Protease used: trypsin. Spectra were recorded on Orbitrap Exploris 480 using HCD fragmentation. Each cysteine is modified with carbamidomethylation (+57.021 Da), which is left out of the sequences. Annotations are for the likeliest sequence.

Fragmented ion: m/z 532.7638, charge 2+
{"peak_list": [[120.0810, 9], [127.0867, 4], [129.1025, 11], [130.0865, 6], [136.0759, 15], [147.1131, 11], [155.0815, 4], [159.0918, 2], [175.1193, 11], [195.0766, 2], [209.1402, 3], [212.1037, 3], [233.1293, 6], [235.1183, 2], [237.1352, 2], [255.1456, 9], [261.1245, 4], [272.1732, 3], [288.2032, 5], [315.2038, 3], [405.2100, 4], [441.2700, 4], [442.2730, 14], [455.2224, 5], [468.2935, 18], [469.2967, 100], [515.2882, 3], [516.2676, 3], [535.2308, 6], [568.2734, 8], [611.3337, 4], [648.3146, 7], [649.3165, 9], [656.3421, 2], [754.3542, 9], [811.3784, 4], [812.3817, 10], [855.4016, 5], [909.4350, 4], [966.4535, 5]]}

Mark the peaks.
175.1193,y1 +R
535.2308,y4 +CAE
648.3146,y5 +I
811.3784,y6 +Y
129.1025,a2
136.0759,immonium Y

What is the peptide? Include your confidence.
VGPYICAER
Match probability: 99%
Alternative assignments: nothing close

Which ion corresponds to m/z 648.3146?
The peak at m/z 648.3146 comes from y5, that is, the last 5 residues (ICAER), charge 1+.